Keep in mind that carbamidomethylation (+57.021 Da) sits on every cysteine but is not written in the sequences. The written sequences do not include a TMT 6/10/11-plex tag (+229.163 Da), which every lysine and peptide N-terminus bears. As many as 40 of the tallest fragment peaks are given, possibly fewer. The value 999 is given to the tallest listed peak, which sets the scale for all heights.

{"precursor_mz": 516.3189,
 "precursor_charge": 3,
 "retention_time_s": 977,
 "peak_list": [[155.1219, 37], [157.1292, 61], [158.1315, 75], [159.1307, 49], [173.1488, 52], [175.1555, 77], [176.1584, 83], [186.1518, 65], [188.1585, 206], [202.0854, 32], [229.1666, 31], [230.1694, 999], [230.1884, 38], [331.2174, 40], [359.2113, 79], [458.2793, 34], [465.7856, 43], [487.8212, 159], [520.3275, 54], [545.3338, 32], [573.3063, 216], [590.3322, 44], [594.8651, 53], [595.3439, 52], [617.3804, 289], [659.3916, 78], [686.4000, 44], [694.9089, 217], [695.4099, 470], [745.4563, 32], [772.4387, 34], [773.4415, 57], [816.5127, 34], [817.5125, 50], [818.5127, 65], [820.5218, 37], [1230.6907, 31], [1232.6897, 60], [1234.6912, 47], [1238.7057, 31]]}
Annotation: 230.17 (whole tag); 331.22 (a1); 359.21 (b1); 458.28 (b2); 465.79 (b4(2+)); 487.82 (y5(2+)); 520.33 (y3); 545.33 (y6(2+)); 573.31 (b3); 594.87 (y7(2+)); 617.38 (y4)
Candidate sequences: {"EVDKPGSK": "99%"}
PTMs: only the fixed ones | Chemical formula: C60[13C]12H122N13[15N]3O20 | Theoretical neutral mass: 1545.9335 Da | Error: +0.9 ppm | Share of listed intensity explained: 48% | Bond coverage: 5 of 7 | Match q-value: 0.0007

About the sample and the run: Conditions of this sample: organism: Haematococcus pluvialis; material: extracellular vesicles from culture medium; treatment: high light (350 µmol/m2/s) and sodium acetate (45 mM) stress; extract: exosome protein extraction kit, tryptic peptides; method: TMT labelling, HPLC fractionation, LC-MS/MS. The peptides result from digestion with trypsin.